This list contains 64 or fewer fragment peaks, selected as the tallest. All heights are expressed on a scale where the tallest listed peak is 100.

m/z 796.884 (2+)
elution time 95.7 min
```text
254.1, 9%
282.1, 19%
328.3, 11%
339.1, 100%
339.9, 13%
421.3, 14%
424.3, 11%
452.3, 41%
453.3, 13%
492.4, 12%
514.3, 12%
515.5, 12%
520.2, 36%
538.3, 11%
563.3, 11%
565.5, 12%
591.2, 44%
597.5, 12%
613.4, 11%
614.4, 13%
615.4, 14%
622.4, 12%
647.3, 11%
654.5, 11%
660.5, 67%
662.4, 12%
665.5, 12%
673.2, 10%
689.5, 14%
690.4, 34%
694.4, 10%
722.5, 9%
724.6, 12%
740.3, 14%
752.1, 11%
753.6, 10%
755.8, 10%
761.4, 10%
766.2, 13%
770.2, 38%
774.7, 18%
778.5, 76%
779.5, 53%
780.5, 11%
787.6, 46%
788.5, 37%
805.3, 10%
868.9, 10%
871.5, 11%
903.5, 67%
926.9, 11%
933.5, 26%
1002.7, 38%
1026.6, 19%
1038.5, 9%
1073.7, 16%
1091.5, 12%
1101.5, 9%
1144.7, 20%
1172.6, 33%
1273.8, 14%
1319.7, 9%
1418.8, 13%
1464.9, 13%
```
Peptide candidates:
- [Carbamidomethyl]-MMEAAVDQPAAFVR | 70%
- other | 30%
Neutral mass: 1591.753 Da
Identified fragments: 421.3 (a3 or y3), 452.3 (y8²⁺), 492.4 (y4), 520.2 (b4), 563.3 (a5 or y5), 591.2 (b5), 660.5 (y6), 662.4 (a6), 690.4 (b6), 787.6 (precursor-H2O²⁺), 788.5 (y7), 805.3 (b7), 903.5 (y8), 933.5 (b8), 1002.7 (y9), 1073.7 (y10), 1101.5 (b10), 1144.7 (y11), 1172.6 (b11), 1273.8 (y12), 1319.7 (b12), 1418.8 (b13)

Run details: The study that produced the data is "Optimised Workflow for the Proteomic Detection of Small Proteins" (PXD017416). Species sampled: Bacillus subtilis subsp. subtilis str. 168. Sample conditions: strain: 168 trp+; material: cells; extract: trypsin digest; method: LTQ Orbitrap Elite, CID. Digest: trypsin. Dissociation method: CID. Fragment tolerance: 0.5 m/z.